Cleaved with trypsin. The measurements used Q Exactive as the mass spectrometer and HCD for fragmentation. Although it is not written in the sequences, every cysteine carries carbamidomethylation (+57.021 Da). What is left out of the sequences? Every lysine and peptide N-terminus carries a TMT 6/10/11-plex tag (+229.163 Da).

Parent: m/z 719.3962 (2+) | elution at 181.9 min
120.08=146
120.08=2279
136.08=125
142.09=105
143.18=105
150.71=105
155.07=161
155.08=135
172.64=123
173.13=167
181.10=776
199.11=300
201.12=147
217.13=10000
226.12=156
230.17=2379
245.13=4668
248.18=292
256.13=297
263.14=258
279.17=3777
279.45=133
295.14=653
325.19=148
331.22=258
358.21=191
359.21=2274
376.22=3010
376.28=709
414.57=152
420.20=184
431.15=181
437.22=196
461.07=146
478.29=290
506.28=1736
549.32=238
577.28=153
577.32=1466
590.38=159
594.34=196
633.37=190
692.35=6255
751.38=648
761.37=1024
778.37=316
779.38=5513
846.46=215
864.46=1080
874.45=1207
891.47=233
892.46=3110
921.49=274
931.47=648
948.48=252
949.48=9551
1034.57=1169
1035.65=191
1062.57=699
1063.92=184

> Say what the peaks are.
{"279.17": "y(2)", "376.22": "y(3)", "359.21": "b(1)", "506.28": "b(2)", "577.32": "b(3)", "692.35": "b(4)", "779.38": "b(5)", "892.46": "b(6)", "949.48": "b(7)", "1062.57": "b(8)", "358.21": "y(3)-H2O", "761.37": "b(5)-H2O", "874.45": "b(6)-H2O", "931.47": "b(7)-H2O", "331.22": "a(1)", "478.29": "a(2)", "549.32": "a(3)", "751.38": "a(5)", "864.46": "a(6)", "921.49": "a(7)", "1034.57": "a(8)", "173.13": "internal SL-CO", "201.12": "internal SL", "217.13": "internal PF-CO", "245.13": "internal PF", "120.08": "imm(F)", "230.17": "intact tag"}

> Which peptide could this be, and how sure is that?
{"EFADSLGIPFL": "99%"}

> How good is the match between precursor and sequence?
Referenced to the computed m/z of 719.3950, the error is +1.7 ppm.